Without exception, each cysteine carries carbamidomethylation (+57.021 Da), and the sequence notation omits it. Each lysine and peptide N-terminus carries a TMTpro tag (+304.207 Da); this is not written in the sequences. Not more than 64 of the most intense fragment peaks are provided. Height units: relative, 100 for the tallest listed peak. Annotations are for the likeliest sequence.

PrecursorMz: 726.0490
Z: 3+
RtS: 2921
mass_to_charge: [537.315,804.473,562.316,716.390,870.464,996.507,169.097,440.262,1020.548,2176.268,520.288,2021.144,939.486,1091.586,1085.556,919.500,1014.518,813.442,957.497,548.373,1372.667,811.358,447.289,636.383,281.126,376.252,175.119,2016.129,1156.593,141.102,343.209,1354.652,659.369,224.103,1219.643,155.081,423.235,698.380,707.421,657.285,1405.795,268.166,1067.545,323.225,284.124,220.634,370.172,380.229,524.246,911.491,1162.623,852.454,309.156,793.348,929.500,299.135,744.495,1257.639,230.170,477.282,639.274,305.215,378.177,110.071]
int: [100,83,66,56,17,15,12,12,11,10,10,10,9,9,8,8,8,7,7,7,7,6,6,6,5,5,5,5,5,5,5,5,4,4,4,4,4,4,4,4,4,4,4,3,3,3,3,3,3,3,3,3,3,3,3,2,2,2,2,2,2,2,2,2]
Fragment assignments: [(141.10, "internal PA-CO"), (155.08, "internal PG"), (169.10, "internal PA"), (175.12, "y1"), (220.63, "y4++"), (268.17, "internal PAV"), (284.12, "internal ADP"), (299.14, "internal GPGS"), (305.22, "whole tag"), (309.16, "internal PGPG"), (343.21, "y3"), (370.17, "internal PGSGA"), (376.25, "b1"), (423.24, "y4-NH3"), (440.26, "y4"), (447.29, "b2"), (520.29, "y5-NH3"), (537.32, "y5"), (562.32, "b3"), (636.38, "y6"), (659.37, "b4"), (698.38, "b5-H2O"), (707.42, "y7"), (716.39, "b5"), (804.47, "y8"), (813.44, "b6"), (852.45, "b7-H2O"), (870.46, "b7"), (919.50, "y9"), (929.50, "a8"), (939.49, "b8-H2O"), (957.50, "b8"), (996.51, "b9-H2O"), (1014.52, "b9"), (1020.55, "y10"), (1067.55, "b10-H2O"), (1085.56, "b10"), (1091.59, "y11"), (1156.59, "b11"), (1162.62, "y12"), (1219.64, "y13"), (1257.64, "b12"), (1354.65, "b13-H2O"), (1372.67, "b13")]
Rank 1: AADPGPGSGAATDPAVPPPAR - near certain
Elemental formula: C88[13C]7H151N25[15N]2O31
Calculated mass: 2175.1245 Da
Bonds covered: 19 of 20
Protein match: Protein phosphatase 1 regulatory subunit (Ppp1r12c, A0A0G2K4R1)
Location: 75-95
Taxon: Rattus norvegicus

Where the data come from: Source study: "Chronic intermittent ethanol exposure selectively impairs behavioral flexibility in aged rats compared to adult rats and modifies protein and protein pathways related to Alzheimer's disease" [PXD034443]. The biological material was derived from Rattus norvegicus. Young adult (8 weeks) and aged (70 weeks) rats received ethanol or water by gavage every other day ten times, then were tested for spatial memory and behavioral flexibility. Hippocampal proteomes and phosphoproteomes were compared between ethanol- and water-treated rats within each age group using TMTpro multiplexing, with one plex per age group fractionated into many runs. Recorded for this sample: material: hippocampus; time: young adult (8 weeks old at start); tmt mix: ethanol gavage and water gavage rats; fraction: 11. The digesting enzyme was trypsin. Note that the instrument was Q Exactive HF.